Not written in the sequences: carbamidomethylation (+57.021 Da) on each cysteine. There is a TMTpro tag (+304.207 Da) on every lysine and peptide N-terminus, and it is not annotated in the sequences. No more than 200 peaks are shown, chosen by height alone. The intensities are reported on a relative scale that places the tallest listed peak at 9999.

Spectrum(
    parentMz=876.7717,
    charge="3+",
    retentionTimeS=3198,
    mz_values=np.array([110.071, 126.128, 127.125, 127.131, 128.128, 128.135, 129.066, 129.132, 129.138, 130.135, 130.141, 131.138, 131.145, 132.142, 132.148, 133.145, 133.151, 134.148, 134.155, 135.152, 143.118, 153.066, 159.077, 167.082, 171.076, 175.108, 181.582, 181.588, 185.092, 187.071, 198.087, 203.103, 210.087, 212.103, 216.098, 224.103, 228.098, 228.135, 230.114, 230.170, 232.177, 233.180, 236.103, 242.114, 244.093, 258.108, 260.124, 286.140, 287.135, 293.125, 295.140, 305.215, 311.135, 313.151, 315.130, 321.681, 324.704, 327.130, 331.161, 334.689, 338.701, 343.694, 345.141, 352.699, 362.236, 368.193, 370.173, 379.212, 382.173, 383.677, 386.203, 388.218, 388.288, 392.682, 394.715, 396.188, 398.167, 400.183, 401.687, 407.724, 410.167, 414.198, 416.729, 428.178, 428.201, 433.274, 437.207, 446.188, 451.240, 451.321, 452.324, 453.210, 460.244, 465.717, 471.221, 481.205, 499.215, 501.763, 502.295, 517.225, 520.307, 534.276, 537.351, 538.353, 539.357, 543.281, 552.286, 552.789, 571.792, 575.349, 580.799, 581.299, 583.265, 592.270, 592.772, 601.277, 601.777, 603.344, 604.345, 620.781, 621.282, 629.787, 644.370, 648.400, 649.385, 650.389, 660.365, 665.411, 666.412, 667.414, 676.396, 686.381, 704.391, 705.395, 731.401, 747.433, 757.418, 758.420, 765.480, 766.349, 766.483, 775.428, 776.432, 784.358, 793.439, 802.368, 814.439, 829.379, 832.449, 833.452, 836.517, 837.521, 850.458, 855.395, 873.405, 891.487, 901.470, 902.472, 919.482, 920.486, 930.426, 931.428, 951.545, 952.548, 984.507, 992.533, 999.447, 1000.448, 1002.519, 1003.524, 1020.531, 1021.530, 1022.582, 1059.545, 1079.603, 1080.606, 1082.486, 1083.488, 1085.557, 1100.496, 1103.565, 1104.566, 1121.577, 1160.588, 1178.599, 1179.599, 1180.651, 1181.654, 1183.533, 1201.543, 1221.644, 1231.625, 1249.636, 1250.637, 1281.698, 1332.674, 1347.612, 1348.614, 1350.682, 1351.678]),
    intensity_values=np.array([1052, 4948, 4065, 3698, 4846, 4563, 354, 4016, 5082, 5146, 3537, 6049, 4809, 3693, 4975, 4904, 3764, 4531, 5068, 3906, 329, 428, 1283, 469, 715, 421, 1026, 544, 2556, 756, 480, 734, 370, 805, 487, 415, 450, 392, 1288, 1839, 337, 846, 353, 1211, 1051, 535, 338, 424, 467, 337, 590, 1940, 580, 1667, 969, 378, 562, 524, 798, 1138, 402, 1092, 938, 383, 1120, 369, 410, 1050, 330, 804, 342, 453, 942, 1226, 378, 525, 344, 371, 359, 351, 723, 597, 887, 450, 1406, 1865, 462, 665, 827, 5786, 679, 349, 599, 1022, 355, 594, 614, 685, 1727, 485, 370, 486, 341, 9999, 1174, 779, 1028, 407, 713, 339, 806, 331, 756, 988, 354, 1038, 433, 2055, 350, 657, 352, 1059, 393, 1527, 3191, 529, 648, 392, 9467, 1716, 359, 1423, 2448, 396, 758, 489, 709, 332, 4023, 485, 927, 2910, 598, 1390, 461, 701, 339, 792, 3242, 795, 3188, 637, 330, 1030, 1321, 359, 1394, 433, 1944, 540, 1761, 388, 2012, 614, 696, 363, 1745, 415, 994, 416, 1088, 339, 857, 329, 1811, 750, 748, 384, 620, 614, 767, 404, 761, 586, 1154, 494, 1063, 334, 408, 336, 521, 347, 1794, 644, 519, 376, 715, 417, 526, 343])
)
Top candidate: GAST(+79.97)TAGSTTGATTGAN(+0.98)AVQSK
Probability correct: 90%
Modifications: phosphorylation on T4 and deamidation on N17
Molecular formula: C92[13C]14H181N26[15N]4O44P
Theoretical neutral mass: 2627.2937 Da
Precursor mass error: -0.2 ppm
Protein's organism: Plasmodium falciparum
Order not shown by the fragments: T4-T5, S8-A12
Ions assigned:
  126.128 tag reporter
  127.125 tag reporter
  127.131 tag reporter
  128.128 tag reporter
  128.135 tag reporter
  129.066 internal AG
  129.132 tag reporter
  129.138 tag reporter
  130.135 tag reporter
  130.141 tag reporter
  131.138 tag reporter
  131.145 tag reporter
  132.142 tag reporter
  132.148 tag reporter
  133.145 tag reporter
  133.151 tag reporter
  134.148 tag reporter
  134.155 tag reporter
  135.152 tag reporter
  159.077 internal AS
  175.108 internal TT-CO
  185.092 internal TT-H2O
  187.071 internal AN(+0.98)
  198.087 internal QS-H2O
  203.103 internal TT
  212.103 internal TAG-H2O
  216.098 internal QS
  228.135 internal VQ
  230.114 internal TAG
  242.114 internal TTG-H2O
  244.093 internal GAN(+0.98)
  258.108 internal AN(+0.98)A
  260.124 internal TTG
  286.140 internal N(+0.98)AV
  305.215 whole tag
  315.130 internal GAN(+0.98)A
  324.704 y(3)-H2O(2+)
  331.161 internal TTGA
  345.141 internal TGAN(+0.98)
  362.236 b(1)
  386.203 internal AVQS
  414.198 internal N(+0.98)AVQ
  433.274 b(2)
  451.321 y(1)
  452.324 y(1) M+1
  502.295 b(3)-H2O
  520.307 b(3)
  538.353 y(2)
  539.357 y(2) M+1
  603.344 b(4)-H3PO4
  604.345 b(4)-H3PO4 M+1
  648.400 y(3)-H2O
  649.385 y(3)-NH3
  650.389 y(3)-NH3 M+1
  666.412 y(3)
  667.414 y(3) M+1
  704.391 b(5)-H3PO4
  705.395 b(5)-H3PO4 M+1
  765.480 y(4)
  766.483 y(4) M+1
  775.428 b(6)-H3PO4
  776.432 b(6)-H3PO4 M+1
  784.358 b(5)-H2O
  802.368 b(5)
  832.449 b(7)-H3PO4
  833.452 b(7)-H3PO4 M+1
  836.517 y(5)
  837.521 y(5) M+1
  855.395 b(6)-H2O
  873.405 b(6)
  919.482 b(8)-H3PO4
  920.486 b(8)-H3PO4 M+1
  930.426 b(7)
  931.428 b(7) M+1
  951.545 y(6)
  952.548 y(6) M+1
  999.447 b(8)-H2O
  1000.448 b(8)-H2O M+1
  1020.531 b(9)-H3PO4
  1021.530 b(9)-H3PO4 M+1
  1022.582 y(7)
  1079.603 y(8)
  1080.606 y(8) M+1
  1100.496 b(9)-H2O
  1121.577 b(10)-H3PO4
  1178.599 b(11)-H3PO4
  1179.599 b(11)-H3PO4 M+1
  1180.651 y(9)
  1181.654 y(9) M+1
  1201.543 b(10)-H2O
  1249.636 b(12)-H3PO4
  1250.637 b(12)-H3PO4 M+1
  1281.698 y(10)
  1347.612 b(12)
  1348.614 b(12) M+1
  1350.682 b(13)-H3PO4
  1351.678 b(13)-H3PO4 M+1

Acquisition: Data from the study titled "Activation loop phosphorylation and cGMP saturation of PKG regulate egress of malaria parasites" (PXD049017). The material is from Plasmodium falciparum 3D7. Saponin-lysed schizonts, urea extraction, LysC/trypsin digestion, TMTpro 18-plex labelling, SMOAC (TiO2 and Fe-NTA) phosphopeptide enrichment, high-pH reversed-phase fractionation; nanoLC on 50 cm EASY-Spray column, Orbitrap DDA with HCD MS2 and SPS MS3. Experimental condition: strain: 3D7; material: schizonts; treatment: compound 2 for 2 h then washout for 15 min; extract: phosphopeptides (SMOAC TiO2 and Fe-NTA), high pH reversed-phase fraction; tmt mix: PKG-GFP control, pkg T695A and pkg T695E lines (rapamycin treated), 3 biological x 2 technical replicates; fraction: 4. The peptides come from proteins digested with trypsin. Tandem mass spectra were obtained on Orbitrap Eclipse by means of HCD fragmentation.